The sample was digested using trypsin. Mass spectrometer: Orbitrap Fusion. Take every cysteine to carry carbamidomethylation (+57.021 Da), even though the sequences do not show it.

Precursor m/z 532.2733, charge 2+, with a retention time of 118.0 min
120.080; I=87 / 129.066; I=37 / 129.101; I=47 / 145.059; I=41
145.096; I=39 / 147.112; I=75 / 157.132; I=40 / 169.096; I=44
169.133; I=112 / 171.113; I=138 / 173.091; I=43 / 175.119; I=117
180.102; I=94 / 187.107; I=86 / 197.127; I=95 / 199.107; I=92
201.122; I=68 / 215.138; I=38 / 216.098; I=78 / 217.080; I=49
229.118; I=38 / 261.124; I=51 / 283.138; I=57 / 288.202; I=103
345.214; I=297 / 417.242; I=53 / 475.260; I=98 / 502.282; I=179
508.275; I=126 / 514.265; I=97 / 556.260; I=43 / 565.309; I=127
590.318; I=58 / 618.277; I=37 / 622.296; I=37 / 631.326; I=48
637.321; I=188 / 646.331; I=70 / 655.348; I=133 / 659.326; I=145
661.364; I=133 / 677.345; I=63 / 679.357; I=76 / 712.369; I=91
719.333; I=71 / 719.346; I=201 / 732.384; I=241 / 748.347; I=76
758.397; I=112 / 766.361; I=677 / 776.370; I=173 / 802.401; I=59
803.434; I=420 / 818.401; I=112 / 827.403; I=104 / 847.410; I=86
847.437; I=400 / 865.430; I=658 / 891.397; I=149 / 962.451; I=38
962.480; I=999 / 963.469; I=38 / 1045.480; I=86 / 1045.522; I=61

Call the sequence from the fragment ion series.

The precursor at m/z 532.2733 with charge 2+ has a neutral mass of 1062.532 Da.

The y series is read from the C-terminus and starts from water plus a proton (19.018):
y1 147.112: +128.094 = K
y3 345.214: +198.102 = a gap consistent with P + T
y4 508.275: +163.061 = Y
y5 637.321: +129.046 = E
y6 766.361: +129.040 = E
y7 865.430: +99.069 = V
y8 962.480: +97.050 = P
Last y ion to MH+: 101.06 = T

The b ladder begins at 1.007 (a proton) and is read from the N-terminus:
b2 199.107: +198.100 = a gap consistent with P + T
b? 556.260: +357.153 = a stretch that the mass alone does not identify
b? 719.333: +163.073 = Y
From the end of the b ladder to the whole peptide (MH+, less water): 326.20 = a stretch that the mass alone does not identify

That gives TPVEEY[gap 198.102]K; these steps do not settle the rest.

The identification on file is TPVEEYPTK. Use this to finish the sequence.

Gap 198.102 -> PT (198.100)
Whole peptide: calculated 1062.523 Da, measured 1062.532.

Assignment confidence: 90%
Fragment annotation:
- y_1 +K, 147.112
- y_3 +PT, 345.214
- y_4 +Y, 508.275
- y_5 +E, 637.321
- y_6 +E, 766.361
- y_7 +V, 865.430
- y_8 +P, 962.480
- b_2 +TP, 199.107
- b_5 +VEE, 556.260
- b_6 +Y, 719.333
- y_1-H2O, 129.101
- y_6-H2O, 748.347
- y_7-H2O, 847.410
- a_2, 171.113
- internal PV-CO, 169.133
- internal PV, 197.127
- internal VE-CO, 201.122
- internal VE, 229.118
- internal YP, 261.124
- internal PVEEY, 618.277